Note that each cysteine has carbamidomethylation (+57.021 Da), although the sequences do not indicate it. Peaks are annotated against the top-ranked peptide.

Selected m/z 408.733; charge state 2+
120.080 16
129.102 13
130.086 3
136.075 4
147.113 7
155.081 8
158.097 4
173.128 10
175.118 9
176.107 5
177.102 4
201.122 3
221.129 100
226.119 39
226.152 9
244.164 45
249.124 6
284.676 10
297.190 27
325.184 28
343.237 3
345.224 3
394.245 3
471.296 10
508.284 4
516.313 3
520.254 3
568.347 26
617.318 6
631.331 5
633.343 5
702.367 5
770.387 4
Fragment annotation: {"147.11": "y1", "244.16": "y2", "343.24": "y3", "471.30": "y5", "568.35": "y6", "284.68": "y6^2+", "249.12": "b2", "129.10": "y1-H2O", "130.09": "y1-NH3", "221.13": "a2", "155.08": "PG internal", "226.12": "PGA internal", "120.08": "imm. F"}
Interpretation: TFPGAVPK
How sure: firm, 99%
Chemical formula: C39H61N9O10
Backbone bonds with an ion: 5 of 7
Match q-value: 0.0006
Order not fixed by the main ion series: T1-F2, G4-A5

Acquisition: The sample derives from Rattus norvegicus. Peptides were generated by digestion with trypsin. For these measurements the instrument was Q Exactive.